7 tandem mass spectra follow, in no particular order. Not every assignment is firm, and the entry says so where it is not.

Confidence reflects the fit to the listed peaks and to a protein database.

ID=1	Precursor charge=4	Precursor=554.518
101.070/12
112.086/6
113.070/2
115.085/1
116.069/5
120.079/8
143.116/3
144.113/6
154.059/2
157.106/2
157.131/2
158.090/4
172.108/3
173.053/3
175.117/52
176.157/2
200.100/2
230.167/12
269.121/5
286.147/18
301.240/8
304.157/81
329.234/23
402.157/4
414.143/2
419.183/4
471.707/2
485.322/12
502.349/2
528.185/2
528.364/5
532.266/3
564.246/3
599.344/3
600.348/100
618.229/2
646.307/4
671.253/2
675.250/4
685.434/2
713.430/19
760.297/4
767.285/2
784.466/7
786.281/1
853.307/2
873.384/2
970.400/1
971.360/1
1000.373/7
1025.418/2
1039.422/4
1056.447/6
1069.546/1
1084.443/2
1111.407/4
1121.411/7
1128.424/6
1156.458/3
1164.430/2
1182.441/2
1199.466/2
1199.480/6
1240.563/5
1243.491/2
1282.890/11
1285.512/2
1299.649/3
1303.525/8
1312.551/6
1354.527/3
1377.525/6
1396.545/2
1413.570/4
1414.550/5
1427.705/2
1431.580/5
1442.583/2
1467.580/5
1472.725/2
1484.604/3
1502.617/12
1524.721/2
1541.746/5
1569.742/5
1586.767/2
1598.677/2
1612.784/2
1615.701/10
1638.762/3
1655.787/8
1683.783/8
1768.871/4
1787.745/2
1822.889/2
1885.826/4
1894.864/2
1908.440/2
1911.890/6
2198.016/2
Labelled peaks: no assignments
Match: none found
Precursor neutral mass: 2214.043 Da

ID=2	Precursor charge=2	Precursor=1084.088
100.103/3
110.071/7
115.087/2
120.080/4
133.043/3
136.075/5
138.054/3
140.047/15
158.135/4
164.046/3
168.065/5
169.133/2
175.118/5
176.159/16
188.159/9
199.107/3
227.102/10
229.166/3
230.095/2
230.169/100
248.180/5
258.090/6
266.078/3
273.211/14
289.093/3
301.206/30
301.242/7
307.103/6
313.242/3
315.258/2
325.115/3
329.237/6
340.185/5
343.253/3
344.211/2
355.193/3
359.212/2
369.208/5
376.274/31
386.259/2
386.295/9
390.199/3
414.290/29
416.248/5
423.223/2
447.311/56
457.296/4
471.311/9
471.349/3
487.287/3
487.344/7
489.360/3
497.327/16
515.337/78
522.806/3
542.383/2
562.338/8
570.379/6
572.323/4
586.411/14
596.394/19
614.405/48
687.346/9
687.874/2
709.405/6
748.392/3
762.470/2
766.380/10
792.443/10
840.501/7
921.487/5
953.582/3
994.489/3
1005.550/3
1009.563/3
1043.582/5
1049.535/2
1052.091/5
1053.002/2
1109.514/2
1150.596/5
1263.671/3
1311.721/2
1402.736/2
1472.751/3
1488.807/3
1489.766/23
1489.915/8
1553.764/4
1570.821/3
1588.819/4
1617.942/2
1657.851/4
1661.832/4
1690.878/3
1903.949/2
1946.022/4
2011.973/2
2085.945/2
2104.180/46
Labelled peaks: 120.080 -> immonium F; 199.107 -> PE-28 internal; 227.102 -> PE internal; 230.169 -> whole tag; 273.211 -> a1; 301.206 -> b1; 340.185 -> PEL internal; 376.274 -> y1; 386.295 -> a2; 414.290 -> b2; 447.311 -> y2; 487.344 -> a3; 497.327 -> b3-18; 515.337 -> b3; 562.338 -> y3; 586.411 -> a4; 596.394 -> b4-18; 614.405 -> b4; 709.405 -> y4; 792.443 -> y5-64; 840.501 -> b6; 921.487 -> y6-64; 953.582 -> b7; 1049.535 -> y7-64; 1052.091 -> p-64^2; 1150.596 -> y8-64; 1263.671 -> y9-64; 1311.721 -> b10; 1489.766 -> y11-64; 1553.764 -> y11; 1588.819 -> b12-17
Match: (+229.16)-ALTVPELTQQ(+0.98)M(+15.99)FDAK(+229.16)
Estimated confidence: 50%
Competing matches: (+229.16)-ALTVPELTQ(+0.98)QM(+15.99)FDAK(+229.16) (45%)
Precursor neutral mass: 2166.161 Da

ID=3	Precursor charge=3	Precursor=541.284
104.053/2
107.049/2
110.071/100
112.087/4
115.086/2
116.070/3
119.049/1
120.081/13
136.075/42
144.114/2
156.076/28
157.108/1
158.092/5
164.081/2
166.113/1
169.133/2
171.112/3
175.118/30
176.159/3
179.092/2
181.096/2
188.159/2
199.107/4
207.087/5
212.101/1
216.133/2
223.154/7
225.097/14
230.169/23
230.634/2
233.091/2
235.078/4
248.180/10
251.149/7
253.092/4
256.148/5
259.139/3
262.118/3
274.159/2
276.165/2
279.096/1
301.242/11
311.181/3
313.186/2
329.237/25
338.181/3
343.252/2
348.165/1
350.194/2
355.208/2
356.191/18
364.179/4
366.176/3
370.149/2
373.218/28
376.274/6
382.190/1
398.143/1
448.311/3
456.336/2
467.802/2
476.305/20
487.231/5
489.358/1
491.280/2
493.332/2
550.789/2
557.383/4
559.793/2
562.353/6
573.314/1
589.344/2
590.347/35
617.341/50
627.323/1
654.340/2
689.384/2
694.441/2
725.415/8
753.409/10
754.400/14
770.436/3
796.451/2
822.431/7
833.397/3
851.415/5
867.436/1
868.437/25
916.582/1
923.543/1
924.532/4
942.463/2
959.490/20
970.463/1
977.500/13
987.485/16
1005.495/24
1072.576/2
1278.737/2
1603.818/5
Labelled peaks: 104.053 -> immonium M; 110.071 -> immonium H; 112.087 -> immonium R-17; 120.081 -> immonium F; 136.075 -> immonium Y; 157.108 -> y1-18; 158.092 -> y1-17; 171.112 -> PT-28 internal; 175.118 -> y1; 181.096 -> PT-18 internal; 199.107 -> PT internal; 223.154 -> HL-28 internal; 225.097 -> N(+0.98)H-28 internal; 230.169 -> whole tag; 251.149 -> HL internal; 253.092 -> N(+0.98)H internal; 259.139 -> y2-17; 262.118 -> FN internal; 276.165 -> y2; 279.096 -> YN(+0.98) internal; 301.242 -> a1; 329.237 -> b1; 355.208 -> y3-18; 356.191 -> y3-17; 366.176 -> N(+0.98)HL internal; 373.218 -> y3; 382.190 -> HLM internal; 448.311 -> a2; 476.305 -> b2; 487.231 -> y4-17; 550.789 -> b7-18^2; 559.793 -> b7^2; 562.353 -> a3; 590.347 -> b3; 617.341 -> y5; 725.415 -> a4; 753.409 -> b4; 754.400 -> y6; 851.415 -> b5-17; 868.437 -> b5; 977.500 -> a6; 987.485 -> b6-18; 1005.495 -> b6
Match: (+229.16)-VFNYN(+0.98)HLMPTR
Estimated confidence: 99%
Theoretical neutral mass: 1620.8285 Da
Taxon: Nematostella vectensis
Precursor neutral mass: 1620.830 Da
Residues the ladder does not order: none

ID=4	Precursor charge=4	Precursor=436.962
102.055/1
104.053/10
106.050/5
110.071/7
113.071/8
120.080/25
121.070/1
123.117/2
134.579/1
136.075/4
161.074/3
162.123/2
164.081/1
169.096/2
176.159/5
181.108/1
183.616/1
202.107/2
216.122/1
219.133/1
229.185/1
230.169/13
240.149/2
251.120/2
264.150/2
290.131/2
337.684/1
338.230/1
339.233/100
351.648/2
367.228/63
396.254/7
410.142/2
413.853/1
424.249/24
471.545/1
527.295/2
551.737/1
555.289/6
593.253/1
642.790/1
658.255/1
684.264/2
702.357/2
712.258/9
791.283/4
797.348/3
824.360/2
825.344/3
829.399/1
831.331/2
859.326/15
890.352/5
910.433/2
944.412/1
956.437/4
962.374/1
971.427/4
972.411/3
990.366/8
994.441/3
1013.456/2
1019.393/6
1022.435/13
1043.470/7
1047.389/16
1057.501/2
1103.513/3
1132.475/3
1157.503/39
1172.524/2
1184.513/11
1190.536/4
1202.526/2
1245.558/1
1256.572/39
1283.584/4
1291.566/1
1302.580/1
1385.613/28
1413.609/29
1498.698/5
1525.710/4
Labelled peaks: no assignments
Match: no reliable match
Precursor neutral mass: 1743.819 Da

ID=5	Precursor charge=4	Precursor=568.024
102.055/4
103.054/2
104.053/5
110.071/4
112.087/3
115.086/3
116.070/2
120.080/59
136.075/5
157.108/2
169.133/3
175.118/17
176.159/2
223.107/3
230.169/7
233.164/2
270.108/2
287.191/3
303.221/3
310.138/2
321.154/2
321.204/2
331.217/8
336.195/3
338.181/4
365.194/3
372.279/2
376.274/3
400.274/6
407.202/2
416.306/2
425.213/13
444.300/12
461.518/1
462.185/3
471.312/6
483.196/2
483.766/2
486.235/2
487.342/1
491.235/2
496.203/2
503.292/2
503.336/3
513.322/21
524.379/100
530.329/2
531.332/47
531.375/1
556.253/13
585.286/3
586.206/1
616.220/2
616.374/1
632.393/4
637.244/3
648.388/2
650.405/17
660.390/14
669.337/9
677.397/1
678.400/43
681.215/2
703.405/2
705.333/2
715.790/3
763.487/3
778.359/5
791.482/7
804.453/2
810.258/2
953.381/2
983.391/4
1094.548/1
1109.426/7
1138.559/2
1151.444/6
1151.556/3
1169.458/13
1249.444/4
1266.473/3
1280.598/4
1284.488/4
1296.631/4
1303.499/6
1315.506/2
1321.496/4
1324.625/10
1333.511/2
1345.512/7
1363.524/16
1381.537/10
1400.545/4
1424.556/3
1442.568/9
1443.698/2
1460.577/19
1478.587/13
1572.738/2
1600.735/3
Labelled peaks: 102.055 -> immonium E; 104.053 -> immonium M; 112.087 -> immonium R-17; 120.080 -> immonium F; 136.075 -> immonium Y; 157.108 -> y1-18; 175.118 -> y1; 230.169 -> whole tag; 270.108 -> PDG internal; 303.221 -> a1; 310.138 -> PPD internal; 321.154 -> y2-17; 331.217 -> b1; 338.181 -> y2; 407.202 -> y3-18; 416.306 -> a2; 425.213 -> y3; 444.300 -> b2; 503.336 -> a3; 513.322 -> b3-18; 531.332 -> b3; 556.253 -> y4; 650.405 -> a4; 660.390 -> b4-18; 669.337 -> y5; 678.400 -> b4; 681.215 -> PPDGE(+37.95)F internal; 763.487 -> a5; 791.482 -> b5; 1151.444 -> y9-18; 1169.458 -> y9; 1266.473 -> y10-18; 1284.488 -> y10; 1296.631 -> a10; 1324.625 -> b10; 1363.524 -> y11-18; 1381.537 -> y11; 1460.577 -> y12-18; 1478.587 -> y12; 1572.738 -> a12; 1600.735 -> b12
Match: (+229.16)-TISFIPPDGEFELMSYR plus a calcium ion in place of two protons (+37.947 Da), site not determined
Estimated confidence: 90%
Taxon: Nematostella vectensis
Precursor neutral mass: 2268.067 Da

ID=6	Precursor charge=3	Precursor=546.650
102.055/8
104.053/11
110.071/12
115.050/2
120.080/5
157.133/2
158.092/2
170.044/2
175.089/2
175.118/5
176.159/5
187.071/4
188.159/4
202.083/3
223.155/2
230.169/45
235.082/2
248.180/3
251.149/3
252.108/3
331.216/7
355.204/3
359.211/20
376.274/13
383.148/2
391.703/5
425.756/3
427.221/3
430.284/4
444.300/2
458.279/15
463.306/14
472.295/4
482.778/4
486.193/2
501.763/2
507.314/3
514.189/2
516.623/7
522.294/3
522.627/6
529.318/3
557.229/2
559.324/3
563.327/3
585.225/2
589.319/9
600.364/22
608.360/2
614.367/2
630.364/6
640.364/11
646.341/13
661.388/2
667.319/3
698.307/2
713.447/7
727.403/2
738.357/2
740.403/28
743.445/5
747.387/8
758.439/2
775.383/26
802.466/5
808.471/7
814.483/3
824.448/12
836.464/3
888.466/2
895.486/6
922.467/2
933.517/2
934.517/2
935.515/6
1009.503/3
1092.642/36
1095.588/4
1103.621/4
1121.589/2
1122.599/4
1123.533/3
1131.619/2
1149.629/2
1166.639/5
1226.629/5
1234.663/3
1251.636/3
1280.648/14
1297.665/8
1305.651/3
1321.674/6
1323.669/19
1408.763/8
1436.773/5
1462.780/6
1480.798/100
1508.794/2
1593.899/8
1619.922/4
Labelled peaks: no assignments
Match: unassigned
Precursor neutral mass: 1636.928 Da

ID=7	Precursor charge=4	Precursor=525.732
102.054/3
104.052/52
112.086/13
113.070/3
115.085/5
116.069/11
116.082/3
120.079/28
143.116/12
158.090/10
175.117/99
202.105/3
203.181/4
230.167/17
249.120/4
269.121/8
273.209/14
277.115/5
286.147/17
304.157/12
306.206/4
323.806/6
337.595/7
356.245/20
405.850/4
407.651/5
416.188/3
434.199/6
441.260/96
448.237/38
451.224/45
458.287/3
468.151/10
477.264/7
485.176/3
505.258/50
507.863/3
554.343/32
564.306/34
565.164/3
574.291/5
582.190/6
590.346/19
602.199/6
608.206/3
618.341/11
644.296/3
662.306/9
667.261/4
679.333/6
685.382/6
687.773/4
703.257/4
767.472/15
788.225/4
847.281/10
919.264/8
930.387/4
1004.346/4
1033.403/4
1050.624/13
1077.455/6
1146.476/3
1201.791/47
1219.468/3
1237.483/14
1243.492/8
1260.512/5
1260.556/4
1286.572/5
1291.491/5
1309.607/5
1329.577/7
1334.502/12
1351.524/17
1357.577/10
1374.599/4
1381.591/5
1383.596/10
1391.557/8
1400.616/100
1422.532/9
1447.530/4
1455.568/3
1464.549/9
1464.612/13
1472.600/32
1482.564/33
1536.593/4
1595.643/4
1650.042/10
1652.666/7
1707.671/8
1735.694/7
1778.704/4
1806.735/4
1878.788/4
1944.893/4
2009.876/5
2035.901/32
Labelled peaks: 102.054 -> immonium E; 104.052 -> immonium M; 112.086 -> immonium R-17; 120.079 -> immonium F; 158.090 -> y1-17; 175.117 -> y1; 230.167 -> whole tag; 249.120 -> FE-28 internal; 273.209 -> a1; 277.115 -> FE internal; 286.147 -> y2-18; 304.157 -> y2; 407.651 -> y6-17^2; 416.188 -> GIMN internal; 434.199 -> y3-17; 441.260 -> b3-64; 448.237 -> b2; 451.224 -> y3; 477.264 -> a3; 505.258 -> b3; 554.343 -> b4-64; 564.306 -> y4; 590.346 -> a4; 618.341 -> b4; 667.261 -> y10-18^2; 685.382 -> b5-64; 930.387 -> y7; 1077.455 -> y8; 1219.468 -> y9-18; 1237.483 -> y9; 1334.502 -> y10-17; 1351.524 -> y10; 1464.549 -> y11-18; 1472.600 -> b11-64; 1482.564 -> y11; 1536.593 -> b11; 1595.643 -> y12; 1652.666 -> y13; 1735.694 -> y14-64
Match: (+229.16)-AM(+15.99)GIMNC(+57.02)FVNDIFER, carrying a calcium ion in place of two protons (+37.947 Da) at an undetermined site
Estimated confidence: 90%
Precursor neutral mass: 2098.899 Da

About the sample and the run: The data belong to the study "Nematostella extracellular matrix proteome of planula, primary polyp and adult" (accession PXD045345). Sample species: Nematostella vectensis. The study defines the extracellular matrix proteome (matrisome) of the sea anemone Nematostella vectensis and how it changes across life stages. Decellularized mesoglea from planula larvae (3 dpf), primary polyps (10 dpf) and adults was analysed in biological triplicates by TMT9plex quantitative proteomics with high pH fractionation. The protease here was trypsin. Acquisition was done on Q Exactive.